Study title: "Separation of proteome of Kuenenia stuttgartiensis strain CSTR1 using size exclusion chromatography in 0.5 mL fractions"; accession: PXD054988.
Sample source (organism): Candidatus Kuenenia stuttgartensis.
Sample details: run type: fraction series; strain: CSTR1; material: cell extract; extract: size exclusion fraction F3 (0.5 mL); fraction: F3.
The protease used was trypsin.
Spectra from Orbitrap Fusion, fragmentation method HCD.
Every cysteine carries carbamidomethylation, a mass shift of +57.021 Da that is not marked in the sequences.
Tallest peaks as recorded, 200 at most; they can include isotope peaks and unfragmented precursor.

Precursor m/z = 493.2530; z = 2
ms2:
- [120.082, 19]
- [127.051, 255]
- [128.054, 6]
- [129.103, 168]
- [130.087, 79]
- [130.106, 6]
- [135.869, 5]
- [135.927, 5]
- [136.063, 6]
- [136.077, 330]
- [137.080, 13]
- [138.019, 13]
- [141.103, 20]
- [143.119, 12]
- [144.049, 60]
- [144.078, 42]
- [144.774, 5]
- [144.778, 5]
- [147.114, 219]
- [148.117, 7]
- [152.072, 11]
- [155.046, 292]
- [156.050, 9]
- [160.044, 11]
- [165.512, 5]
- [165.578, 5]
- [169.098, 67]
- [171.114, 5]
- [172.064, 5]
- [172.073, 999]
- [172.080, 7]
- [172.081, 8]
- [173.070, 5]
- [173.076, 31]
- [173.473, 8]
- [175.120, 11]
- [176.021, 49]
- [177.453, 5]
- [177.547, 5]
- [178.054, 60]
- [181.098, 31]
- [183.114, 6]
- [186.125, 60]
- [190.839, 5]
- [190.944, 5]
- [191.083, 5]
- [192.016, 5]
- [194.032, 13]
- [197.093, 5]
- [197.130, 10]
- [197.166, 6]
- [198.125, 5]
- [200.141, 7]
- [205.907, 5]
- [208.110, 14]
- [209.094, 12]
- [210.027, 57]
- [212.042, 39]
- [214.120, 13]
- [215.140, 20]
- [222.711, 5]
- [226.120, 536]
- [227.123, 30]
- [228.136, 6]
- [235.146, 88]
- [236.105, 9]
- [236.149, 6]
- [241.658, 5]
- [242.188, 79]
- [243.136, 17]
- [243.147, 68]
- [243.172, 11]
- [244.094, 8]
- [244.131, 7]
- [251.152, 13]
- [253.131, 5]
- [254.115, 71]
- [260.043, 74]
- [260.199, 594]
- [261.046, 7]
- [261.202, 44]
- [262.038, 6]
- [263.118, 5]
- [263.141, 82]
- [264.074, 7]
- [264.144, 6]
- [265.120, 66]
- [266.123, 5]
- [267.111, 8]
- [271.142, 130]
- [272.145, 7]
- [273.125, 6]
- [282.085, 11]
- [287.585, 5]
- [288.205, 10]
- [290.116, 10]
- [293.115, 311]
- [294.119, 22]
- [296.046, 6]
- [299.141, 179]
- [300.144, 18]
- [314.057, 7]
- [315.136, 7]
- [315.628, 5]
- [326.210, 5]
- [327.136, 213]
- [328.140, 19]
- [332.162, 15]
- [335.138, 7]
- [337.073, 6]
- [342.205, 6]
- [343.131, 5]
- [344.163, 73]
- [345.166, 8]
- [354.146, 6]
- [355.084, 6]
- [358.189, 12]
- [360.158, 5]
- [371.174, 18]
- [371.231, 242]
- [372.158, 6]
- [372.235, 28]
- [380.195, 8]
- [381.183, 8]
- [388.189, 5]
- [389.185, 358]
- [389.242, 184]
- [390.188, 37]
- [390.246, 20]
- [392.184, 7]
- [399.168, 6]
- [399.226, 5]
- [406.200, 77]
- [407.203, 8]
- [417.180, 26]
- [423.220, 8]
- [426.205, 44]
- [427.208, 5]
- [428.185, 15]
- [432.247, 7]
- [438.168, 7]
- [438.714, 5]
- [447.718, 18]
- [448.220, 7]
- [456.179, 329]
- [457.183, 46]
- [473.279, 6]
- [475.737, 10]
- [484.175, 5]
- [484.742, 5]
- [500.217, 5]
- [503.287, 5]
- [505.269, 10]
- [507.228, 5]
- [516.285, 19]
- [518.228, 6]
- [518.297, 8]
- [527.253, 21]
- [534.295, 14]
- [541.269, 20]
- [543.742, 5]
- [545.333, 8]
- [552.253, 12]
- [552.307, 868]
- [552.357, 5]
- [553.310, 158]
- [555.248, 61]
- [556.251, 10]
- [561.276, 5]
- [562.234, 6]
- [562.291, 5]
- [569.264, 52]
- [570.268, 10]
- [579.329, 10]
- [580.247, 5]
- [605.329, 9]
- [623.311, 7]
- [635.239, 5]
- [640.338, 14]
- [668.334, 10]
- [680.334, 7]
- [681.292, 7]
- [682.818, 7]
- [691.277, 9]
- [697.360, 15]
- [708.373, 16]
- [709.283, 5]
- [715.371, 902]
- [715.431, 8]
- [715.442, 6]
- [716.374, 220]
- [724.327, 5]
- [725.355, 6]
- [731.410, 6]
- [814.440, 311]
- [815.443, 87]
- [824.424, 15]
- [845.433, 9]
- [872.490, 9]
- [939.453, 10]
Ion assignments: 147.114: y1, 260.199: y2, 389.242: y3, 552.307: y4, 715.371: y5, 358.189: y5^2, 814.440: y6, 172.073: b2, 271.142: b3, 129.103: y1-18, 130.087: y1-17, 242.188: y2-18, 243.172: y2-17, 371.231: y3-18, 534.295: y4-18, 697.360: y5-18, 155.046: b2-17, 253.131: b3-18, 254.115: b3-17, 417.180: b4-17, 580.247: b5-17, 709.283: b6-17, 144.078: a2, 243.147: a3, 484.742: precursor-17^2, 186.125: int NV-28, 214.120: int NV, 215.140: int EL-28, 235.146: int VY-28, 243.136: int EL, 263.141: int VY, 265.120: int YE-28, 293.115: int YE, 299.141: int YY-28, 327.136: int YY, 388.189: int YEL-18, 406.200: int YEL, 426.205: int VYY, 438.168: int YYE-18, 456.179: int YYE, 555.248: int VYYE, 569.264: int YYEL, 136.077: imm. Y, 130.106: y1-18 isotope, 137.080: imm. Y isotope, 148.117: y1 isotope, 156.050: b2-17 isotope, 236.149: int VY-28 isotope, 261.202: y2 isotope, 264.144: int VY isotope, 266.123: int YE-28 isotope, 272.145: b3 isotope, 294.119: int YE isotope, 300.144: int YY-28 isotope, 328.140: int YY isotope, 372.235: y3-18 isotope, 390.246: y3 isotope, 407.203: int YEL isotope, 427.208: int VYY isotope, 457.183: int YYE isotope, 553.310: y4 isotope, 556.251: int VYYE isotope, 570.268: int YYEL isotope, 716.374: y5 isotope, 815.443: y6 isotope
Possible peptides:
1. GNVYYELK - very high, 99%
Modifications: none
Precursor error: -0.2 ppm
Bond coverage: 6 of 7
Order taken from the database: G1-N2